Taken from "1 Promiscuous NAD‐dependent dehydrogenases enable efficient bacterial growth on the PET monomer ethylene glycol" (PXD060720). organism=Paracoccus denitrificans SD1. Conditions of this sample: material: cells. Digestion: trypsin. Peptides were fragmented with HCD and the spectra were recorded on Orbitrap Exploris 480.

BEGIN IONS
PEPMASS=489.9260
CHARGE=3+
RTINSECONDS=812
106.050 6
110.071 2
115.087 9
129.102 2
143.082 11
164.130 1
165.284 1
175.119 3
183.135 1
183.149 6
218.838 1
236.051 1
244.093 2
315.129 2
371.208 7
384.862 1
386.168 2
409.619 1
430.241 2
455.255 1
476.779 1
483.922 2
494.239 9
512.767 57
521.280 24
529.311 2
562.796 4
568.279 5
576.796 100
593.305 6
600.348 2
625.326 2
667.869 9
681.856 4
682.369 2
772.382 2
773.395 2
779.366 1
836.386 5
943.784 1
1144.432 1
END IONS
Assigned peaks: y1 106.050 | b6 2+ 371.208 | b8 2+ 455.255 | b9 2+ 512.767 | b10 2+ 576.796 | b11 2+ 625.326 | b12 2+ 681.856 | b5-NH3 568.279 | prec-H2O 3+ 483.922 | DQ internal 244.093 | ADQ internal 315.129
Best candidate: RTQAQRPADQPLS
P(correct): 99%
Also possible: none
Error: -1.9 ppm | Explained intensity: 62% | Source protein: Protein-export protein SecB (secB, A1B5S4) | Location: 165-177 | Protein's organism: Paracoccus denitrificans | Neutral mass: 1466.756 Da